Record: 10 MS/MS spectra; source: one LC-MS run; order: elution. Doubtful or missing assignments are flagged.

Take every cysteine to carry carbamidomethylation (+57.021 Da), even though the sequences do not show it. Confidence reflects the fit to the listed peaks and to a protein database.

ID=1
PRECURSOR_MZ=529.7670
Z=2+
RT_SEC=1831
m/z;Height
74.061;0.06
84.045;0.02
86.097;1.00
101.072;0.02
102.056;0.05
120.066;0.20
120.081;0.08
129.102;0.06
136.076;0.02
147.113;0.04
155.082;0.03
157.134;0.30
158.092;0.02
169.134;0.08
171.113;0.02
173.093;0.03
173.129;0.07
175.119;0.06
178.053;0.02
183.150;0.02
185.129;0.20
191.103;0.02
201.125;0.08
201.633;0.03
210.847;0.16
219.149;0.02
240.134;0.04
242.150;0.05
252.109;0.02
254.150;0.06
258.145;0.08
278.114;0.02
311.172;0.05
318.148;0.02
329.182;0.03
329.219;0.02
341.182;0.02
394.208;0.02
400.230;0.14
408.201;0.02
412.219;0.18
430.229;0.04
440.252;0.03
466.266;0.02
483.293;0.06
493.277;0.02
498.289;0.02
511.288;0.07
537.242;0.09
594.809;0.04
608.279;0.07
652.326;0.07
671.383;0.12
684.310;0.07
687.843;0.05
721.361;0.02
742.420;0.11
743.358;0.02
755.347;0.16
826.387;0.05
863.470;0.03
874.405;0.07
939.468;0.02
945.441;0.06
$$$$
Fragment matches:
120.066: y1
191.103: y2
874.405: y8
945.441: y9
185.129: b2
242.150: b3
721.361: b7
939.468: b9
102.056: y1-H2O
173.093: y2-H2O
157.134: a2
252.109: internal NH
408.201: internal GVNH
74.061: immonium T
84.045: immonium E-H2O
86.097: immonium L/I
120.081: immonium F
Peptide call: IAGVNHEFAT
Confidence: very high, 99%
Could also be: none in contention
Modifications: none; Theoretical neutral mass: 1057.5193 Da; Precursor error: +0.2 ppm; Organism: Synechocystis sp.; Observed mass: 1057.519 Da; Order not shown by the fragments: V4-E7

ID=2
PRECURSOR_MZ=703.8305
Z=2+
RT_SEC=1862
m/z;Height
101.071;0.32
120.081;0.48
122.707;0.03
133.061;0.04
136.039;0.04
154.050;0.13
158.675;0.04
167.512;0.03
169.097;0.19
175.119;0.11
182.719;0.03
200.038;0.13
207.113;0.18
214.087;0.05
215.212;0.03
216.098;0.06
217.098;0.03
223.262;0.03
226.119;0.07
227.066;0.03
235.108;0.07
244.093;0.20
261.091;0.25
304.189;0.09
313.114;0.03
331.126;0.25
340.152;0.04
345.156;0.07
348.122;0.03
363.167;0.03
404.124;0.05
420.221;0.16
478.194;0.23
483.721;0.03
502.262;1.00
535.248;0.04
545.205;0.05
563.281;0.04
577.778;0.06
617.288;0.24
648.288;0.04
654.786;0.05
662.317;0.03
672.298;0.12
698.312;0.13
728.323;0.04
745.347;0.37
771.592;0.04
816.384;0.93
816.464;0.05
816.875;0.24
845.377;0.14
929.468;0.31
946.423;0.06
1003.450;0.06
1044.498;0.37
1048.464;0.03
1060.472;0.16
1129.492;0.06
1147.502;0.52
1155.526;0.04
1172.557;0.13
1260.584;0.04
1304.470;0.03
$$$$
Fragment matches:
175.119: y1
502.262: y4
617.288: y5
745.347: y6
816.384: y7
929.468: y8
1044.498: y9
1172.557: y10
235.108: b2
363.167: b3
478.194: b4
662.317: b6
728.323: y6-NH3
1155.526: y10-NH3
577.778: y10-H2O 2+
217.098: b2-H2O
345.156: b3-H2O
207.113: a2
216.098: internal SQ
244.093: internal QD
313.114: internal SQD-H2O
331.126: internal SQD
101.071: immonium Q
120.081: immonium F
Peptide call: FSQDLAQDPT(+27.99)TR
Confidence: low, 45%
Could also be: FSQDLAQDPTT(+27.99)R [low, 45%]
Organism: Synechocystis sp.; Observed mass: 1405.646 Da

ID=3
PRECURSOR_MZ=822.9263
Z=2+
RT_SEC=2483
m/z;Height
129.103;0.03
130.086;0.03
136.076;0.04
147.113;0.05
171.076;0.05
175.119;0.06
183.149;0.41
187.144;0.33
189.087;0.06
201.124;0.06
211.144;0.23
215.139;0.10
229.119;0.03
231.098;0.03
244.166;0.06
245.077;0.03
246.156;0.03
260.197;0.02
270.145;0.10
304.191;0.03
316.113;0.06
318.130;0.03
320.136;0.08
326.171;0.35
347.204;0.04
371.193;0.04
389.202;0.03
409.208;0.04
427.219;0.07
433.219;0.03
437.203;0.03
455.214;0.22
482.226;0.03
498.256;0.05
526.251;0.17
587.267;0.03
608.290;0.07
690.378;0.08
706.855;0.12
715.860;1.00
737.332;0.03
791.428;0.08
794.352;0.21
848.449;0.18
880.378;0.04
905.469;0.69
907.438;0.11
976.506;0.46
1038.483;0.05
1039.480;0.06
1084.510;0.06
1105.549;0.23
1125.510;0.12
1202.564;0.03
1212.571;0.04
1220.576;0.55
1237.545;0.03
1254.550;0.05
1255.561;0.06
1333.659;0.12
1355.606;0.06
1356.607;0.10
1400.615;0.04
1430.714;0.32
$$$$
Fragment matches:
175.119: y1
246.156: y2
347.204: y3
690.378: y6
791.428: y7
848.449: y8
905.469: y9
976.506: y10
1105.549: y11
1220.576: y12
1333.659: y13
1430.714: y14
715.860: y14 2+
215.139: b2
1084.510: b11
1202.564: y12-H2O
706.855: y14-H2O 2+
187.144: a2
183.149: internal IP-CO
201.124: internal LD-CO
211.144: internal IP
229.119: internal LD
231.098: internal TT(+27.99)
245.077: internal DE
316.113: internal DEA
326.171: internal PLD
455.214: internal PLDE
526.251: internal PLDEA
Peptide call: TIPLDEAGGTT(+27.99)TLTAR
Confidence: low, 55%
Could also be: TIPLDEAGGTTT(+27.99)LTAR [very low, 30%]; something unlisted [very low, 15%]
Organism: Synechocystis sp.; Observed mass: 1643.838 Da

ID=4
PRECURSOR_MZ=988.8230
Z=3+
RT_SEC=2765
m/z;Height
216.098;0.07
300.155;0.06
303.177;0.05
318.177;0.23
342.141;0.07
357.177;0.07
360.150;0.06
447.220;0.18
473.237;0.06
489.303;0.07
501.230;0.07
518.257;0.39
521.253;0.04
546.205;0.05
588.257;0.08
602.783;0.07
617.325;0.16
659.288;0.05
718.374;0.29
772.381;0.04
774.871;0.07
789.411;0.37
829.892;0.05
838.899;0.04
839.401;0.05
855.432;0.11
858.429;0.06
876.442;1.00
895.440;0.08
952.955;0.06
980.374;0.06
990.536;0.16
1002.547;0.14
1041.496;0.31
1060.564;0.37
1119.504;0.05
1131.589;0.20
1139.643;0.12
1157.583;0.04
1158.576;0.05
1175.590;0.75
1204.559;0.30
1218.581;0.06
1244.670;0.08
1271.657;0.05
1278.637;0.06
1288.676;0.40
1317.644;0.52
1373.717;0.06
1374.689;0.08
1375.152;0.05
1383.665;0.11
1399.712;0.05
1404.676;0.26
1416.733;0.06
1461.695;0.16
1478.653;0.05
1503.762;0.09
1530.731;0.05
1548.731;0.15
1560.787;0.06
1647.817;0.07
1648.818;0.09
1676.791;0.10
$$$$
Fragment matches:
318.177: y3
447.220: y4
518.257: y5
617.325: y6
718.374: y7
789.411: y8
876.442: y9
1060.564: y11
1175.590: y12
1288.676: y13
1416.733: y14
1503.762: y15
1560.787: y16
1647.817: y17
1383.665: y27 2+
855.432: b8
1041.496: b10
521.253: b10 2+
1204.559: b11
602.783: b11 2+
1317.644: b12
1404.676: b13
1461.695: b14
1548.731: b15
774.871: b15 2+
1676.791: b16
838.899: b16 2+
895.440: b17 2+
952.955: b18 2+
501.230: y5-NH3
772.381: y8-NH3
858.429: y9-H2O
1157.583: y12-H2O
1271.657: y13-NH3
1399.712: y14-NH3
1375.152: y27-NH3 2+
1530.731: b15-H2O
829.892: b16-H2O 2+
216.098: internal SQ
300.155: internal LDA
357.177: internal QLD
360.150: internal SGSQ
839.401: b16 2+ M+1
1648.818: y17 M+1
Peptide call: VVS(+27.99)QADARGEYLSGSQLDALSATVAEGNK
Confidence: moderate, 75%
Could also be: something unlisted [very low, 25%]
Observed mass: 2963.447 Da

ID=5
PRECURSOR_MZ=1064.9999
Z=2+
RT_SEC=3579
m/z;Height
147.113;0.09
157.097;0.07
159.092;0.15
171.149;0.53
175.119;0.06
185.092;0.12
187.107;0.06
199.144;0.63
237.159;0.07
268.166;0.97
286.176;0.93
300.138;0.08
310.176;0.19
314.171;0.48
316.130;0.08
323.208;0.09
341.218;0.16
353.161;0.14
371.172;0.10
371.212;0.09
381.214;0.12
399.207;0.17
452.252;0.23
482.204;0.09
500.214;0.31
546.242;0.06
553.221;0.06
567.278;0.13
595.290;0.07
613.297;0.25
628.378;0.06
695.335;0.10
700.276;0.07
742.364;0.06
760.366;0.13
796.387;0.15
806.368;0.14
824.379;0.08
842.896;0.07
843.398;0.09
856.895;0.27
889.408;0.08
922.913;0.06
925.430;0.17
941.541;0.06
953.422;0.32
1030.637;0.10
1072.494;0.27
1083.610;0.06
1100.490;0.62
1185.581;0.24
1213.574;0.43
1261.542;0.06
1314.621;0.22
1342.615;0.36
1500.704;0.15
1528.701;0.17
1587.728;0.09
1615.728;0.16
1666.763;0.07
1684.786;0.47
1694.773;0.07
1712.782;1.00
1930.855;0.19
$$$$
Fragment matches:
147.113: y1
310.176: y2
381.214: y3
452.252: y4
567.278: y5
695.335: y6
824.379: y7
953.422: y8
1100.490: y9
1213.574: y10
1342.615: y11
1528.701: y12
1615.728: y13
1712.782: y14
856.895: y14 2+
1930.855: y16
199.144: b2
286.176: b3
806.368: y7-H2O
1694.773: y14-H2O
268.166: b3-H2O
399.207: b4-H2O
171.149: a2
157.097: internal PS-CO
185.092: internal PS
187.107: internal VS
316.130: internal WE
353.161: internal PSW-H2O
371.172: internal PSW
500.214: internal PSWE
613.297: internal PSWEL
760.366: internal PSWELF
159.092: immonium W
Peptide call: VVSMPSWELFET(+27.99)QDAAYK
Confidence: moderate, 70%
Could also be: VVSMPS(+27.99)WELFETQDAAYK [very low, 15%]; something unlisted [very low, 15%]
Organism: Synechocystis sp.; Observed mass: 2127.985 Da

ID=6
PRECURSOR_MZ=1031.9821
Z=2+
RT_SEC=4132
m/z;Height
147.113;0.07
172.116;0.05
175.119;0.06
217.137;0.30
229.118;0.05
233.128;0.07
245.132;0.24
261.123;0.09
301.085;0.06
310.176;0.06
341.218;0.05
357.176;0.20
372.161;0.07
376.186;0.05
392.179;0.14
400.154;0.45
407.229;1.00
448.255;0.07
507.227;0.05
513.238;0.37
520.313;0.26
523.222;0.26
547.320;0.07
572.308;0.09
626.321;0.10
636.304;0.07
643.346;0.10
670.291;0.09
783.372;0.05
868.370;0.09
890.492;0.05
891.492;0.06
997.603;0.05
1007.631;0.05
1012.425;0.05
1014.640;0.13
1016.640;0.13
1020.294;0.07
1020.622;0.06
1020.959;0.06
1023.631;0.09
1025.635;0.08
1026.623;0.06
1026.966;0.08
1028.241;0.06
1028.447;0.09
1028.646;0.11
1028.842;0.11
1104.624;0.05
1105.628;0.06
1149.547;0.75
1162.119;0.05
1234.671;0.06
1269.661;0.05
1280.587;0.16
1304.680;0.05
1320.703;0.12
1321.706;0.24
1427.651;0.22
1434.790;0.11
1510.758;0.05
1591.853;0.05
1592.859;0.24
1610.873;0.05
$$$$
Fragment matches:
147.113: y1
868.370: y8
1149.547: y11
1280.587: y12
1427.651: y13
245.132: b2
523.222: b4
636.304: b5
783.372: b6
217.137: a2
376.186: internal DIF
392.179: internal IYD
507.227: internal DIFM
Peptide call: MIYDIFMPALSS(+27.99)TMTEGK
Confidence: very low, 10%
Could also be: MIYDIFMPALS(+27.99)STMTEGK [very low, 10%]; MIYDIFMPALSST(+27.99)MTEGK [very low, 5%]; MIYDIFMPALSSTMT(+27.99)EGK [very low, 5%]; something unlisted [moderate, 70%]
Observed mass: 2061.950 Da

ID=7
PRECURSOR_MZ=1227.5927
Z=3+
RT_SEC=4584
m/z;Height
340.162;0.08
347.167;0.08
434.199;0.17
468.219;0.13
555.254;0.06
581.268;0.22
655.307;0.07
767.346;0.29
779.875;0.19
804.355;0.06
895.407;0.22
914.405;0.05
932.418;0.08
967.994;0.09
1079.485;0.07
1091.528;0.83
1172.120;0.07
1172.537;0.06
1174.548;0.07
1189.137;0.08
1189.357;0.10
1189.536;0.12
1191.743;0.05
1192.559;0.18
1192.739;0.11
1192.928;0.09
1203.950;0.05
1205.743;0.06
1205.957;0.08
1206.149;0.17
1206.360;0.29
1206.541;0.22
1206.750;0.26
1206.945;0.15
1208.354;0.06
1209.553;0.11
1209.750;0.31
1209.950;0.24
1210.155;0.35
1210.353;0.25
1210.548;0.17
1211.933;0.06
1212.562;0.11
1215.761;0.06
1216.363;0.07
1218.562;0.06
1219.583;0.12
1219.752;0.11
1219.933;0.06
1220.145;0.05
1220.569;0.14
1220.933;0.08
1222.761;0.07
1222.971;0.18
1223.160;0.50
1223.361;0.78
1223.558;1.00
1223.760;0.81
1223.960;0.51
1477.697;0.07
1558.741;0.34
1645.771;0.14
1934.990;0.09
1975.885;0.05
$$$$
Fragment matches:
347.167: y3
434.199: y4
581.268: y5
767.346: y6
895.407: y7
1091.528: y9
1219.583: y10
1558.741: y13
779.875: y13 2+
1645.771: y14
1975.885: y17
804.355: b9
932.418: b10
1079.485: b11
1192.559: b12
1477.697: b15
655.307: b8-H2O
914.405: b10-H2O
1174.548: b12-H2O
340.162: internal PNQ
468.219: internal PNQQ
Peptide call: TGLGDTGAMQFLGLDLLDNTSPNQQPVQWFSGDR isolated at M+2
Confidence: high, 90%
Could also be: none in contention
Modifications: none; Theoretical neutral mass: 3677.7420 Da; Organism: Synechocystis sp.; Observed mass: 3679.756 Da (M+2 peak); Order not shown by the fragments: T1-M9, G13-D15, D18-T20, P22-Q24, P26-V27, G32-R34

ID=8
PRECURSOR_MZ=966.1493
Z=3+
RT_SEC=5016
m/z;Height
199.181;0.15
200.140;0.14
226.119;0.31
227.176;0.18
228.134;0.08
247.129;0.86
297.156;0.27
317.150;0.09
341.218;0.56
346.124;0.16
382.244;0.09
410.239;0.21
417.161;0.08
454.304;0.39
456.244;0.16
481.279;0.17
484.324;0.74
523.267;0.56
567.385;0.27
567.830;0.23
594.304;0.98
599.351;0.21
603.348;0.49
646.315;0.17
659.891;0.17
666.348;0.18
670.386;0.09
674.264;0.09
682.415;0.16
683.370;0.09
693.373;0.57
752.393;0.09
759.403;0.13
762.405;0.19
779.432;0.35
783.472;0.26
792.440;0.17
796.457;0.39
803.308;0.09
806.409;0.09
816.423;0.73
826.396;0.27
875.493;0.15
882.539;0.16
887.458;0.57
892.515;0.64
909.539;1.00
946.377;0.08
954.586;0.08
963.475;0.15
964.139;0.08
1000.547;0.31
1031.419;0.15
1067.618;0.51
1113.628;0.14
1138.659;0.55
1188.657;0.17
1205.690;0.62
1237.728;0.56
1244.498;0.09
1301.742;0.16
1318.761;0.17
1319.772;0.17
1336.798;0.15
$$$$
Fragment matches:
247.129: y2
227.176: b2
341.218: b3
454.304: b4
567.385: b5
682.415: b6
796.457: b7
909.539: b8
1205.690: b11
1031.419: y10-H2O
779.432: b7-NH3
892.515: b8-NH3
1188.657: b11-NH3
1301.742: b12-NH3
199.181: a2
297.156: internal PQA
346.124: internal TED
410.239: internal LPQA
417.161: internal ATED
456.244: internal NLLN(+0.98)
481.279: internal PQAIA
Peptide call: ILNLLN(+0.98)NLPQAIATEDLEDDDSGLALD
Confidence: high, 85%
Could also be: something unlisted [very low, 15%]
Modifications: deamidation on N6; Theoretical neutral mass: 2895.4237 Da; Precursor error: +0.8 ppm; Organism: Synechocystis sp.; Observed mass: 2895.426 Da; Order not shown by the fragments: P9-A11, I12-A25, L26-D27

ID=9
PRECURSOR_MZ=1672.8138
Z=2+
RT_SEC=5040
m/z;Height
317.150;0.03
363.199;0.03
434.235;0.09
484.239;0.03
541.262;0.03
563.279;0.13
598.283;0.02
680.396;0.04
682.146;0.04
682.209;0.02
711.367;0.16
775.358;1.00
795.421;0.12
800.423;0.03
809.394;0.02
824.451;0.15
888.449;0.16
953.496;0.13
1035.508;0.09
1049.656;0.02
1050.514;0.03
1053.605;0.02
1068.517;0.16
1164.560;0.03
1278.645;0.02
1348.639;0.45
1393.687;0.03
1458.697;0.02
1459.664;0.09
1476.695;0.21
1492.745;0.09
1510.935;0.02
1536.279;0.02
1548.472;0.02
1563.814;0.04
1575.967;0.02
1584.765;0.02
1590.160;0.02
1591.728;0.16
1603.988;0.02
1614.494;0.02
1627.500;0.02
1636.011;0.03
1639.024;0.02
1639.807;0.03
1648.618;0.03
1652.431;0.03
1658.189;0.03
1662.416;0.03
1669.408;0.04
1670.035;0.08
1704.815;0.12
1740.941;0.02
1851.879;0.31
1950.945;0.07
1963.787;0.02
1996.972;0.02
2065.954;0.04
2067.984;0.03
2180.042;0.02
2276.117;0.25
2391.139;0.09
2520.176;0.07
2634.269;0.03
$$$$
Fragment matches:
363.199: y3
434.235: y4
563.279: y5
775.358: y7
888.449: y8
1035.508: y9
1164.560: y10
1348.639: y12
1476.695: y13
1591.728: y14
1704.815: y15
1851.879: y16
1950.945: y17
2065.954: y18
2276.117: y20
2391.139: y21
2520.176: y22
484.239: b5
541.262: b6
598.283: b7
711.367: b8
824.451: b9
953.496: b10
1068.517: b11
1278.645: b13
1393.687: b14
1492.745: b15
1639.807: b16
1458.697: y13-H2O
1459.664: y13-NH3
1584.765: y29-NH3 2+
1050.514: b11-H2O
Peptide call: TGDPLGGLLEDPLDVFLDQPSEFIPDEATSR isolated at M+1
Confidence: very high, 99%
Could also be: none in contention
Modifications: none; Theoretical neutral mass: 3342.6143 Da; Organism: Synechocystis sp.; Observed mass: 3343.613 Da (M+1 peak); Order not shown by the fragments: T1-L5, P12-L13, P20-S21, P25-D26, T29-R31

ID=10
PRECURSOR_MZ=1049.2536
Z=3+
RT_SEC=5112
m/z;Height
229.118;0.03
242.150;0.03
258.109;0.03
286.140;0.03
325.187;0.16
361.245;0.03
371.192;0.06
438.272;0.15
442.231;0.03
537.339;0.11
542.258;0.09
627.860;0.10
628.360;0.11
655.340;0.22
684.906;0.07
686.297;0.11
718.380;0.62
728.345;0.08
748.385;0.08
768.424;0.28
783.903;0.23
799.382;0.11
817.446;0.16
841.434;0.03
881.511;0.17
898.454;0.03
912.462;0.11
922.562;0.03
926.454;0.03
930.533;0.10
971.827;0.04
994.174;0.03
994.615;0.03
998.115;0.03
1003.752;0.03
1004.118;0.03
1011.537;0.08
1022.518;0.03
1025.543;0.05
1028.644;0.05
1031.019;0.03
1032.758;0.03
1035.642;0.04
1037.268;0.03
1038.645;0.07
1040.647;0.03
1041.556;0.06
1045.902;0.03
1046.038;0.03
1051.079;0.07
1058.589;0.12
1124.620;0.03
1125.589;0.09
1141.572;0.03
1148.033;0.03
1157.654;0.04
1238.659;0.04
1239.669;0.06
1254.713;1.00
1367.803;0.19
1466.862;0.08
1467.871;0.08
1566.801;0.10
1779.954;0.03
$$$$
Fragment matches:
361.245: y3
718.380: y6
817.446: y7
930.533: y8
1058.589: y9
1157.654: y10
1254.713: y11
627.860: y11 2+
1367.803: y12
1466.862: y13
229.118: b2
286.140: b3
542.258: b6
655.340: b7
768.424: b8
881.511: b9
1125.589: b11
1238.659: b12
1566.801: b15
1041.556: y9-NH3
1124.620: y20-NH3 2+
242.150: internal QL
258.109: internal EQ
325.187: internal PVQ
371.192: internal LEQ
438.272: internal IPVQ
442.231: internal LEQA
537.339: internal PVQLV
628.360: y11 2+ M+1
1467.871: y13 M+1
Peptide call: DIGAGQLILN(+0.98)ELEQALVIPVQLVPMETLK
Confidence: high, 90%
Could also be: none in contention
Modifications: deamidation on N10; Theoretical neutral mass: 3144.7356 Da; Precursor error: +1.1 ppm; Organism: Synechocystis sp.; Observed mass: 3144.739 Da; Order not shown by the fragments: D1-I2, A4-Q6, N10-E11, E13-A15, P24-E26, T27-K29

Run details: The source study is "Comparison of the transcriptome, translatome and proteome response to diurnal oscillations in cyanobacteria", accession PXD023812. This sample is of Synechocystis sp. PCC 6803 substr. GT-I origin. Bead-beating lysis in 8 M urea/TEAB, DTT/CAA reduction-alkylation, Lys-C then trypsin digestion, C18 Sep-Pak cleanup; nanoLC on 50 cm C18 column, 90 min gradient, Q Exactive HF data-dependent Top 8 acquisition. Digest: trypsin. Peptides were fragmented with HCD and the spectra were recorded on Q Exactive HF.